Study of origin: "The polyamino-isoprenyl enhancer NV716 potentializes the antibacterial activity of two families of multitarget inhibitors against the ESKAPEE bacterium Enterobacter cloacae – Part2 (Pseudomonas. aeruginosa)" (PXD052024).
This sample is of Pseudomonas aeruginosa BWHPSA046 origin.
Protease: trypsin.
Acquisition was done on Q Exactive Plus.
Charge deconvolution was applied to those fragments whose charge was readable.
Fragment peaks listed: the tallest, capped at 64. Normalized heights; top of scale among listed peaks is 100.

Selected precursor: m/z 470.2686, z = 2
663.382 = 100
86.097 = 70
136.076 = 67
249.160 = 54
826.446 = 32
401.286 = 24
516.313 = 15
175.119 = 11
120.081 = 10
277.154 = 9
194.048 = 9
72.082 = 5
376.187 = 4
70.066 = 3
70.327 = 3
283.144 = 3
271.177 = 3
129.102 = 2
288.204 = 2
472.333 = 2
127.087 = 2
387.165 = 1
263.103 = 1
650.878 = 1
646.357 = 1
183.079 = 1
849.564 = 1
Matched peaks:
m/z 175.12: y1
m/z 288.20: y2
m/z 401.29: y3
m/z 516.31: y4
m/z 663.38: y5
m/z 826.45: y6
m/z 277.15: b2
m/z 271.18: y2-NH3
m/z 646.36: y5-NH3
m/z 249.16: a2
m/z 263.10: FD internal
m/z 376.19: FDL internal
m/z 86.10: immonium L/I
m/z 120.08: immonium F
m/z 136.08: immonium Y
Assignment: LYFDLIR
ID confidence: confident
Modified residues: none; Monoisotopic mass: 938.5226 Da; Error: +0.1 ppm; Bonds covered: 6 of 6; Precursor neutral mass: 938.523 Da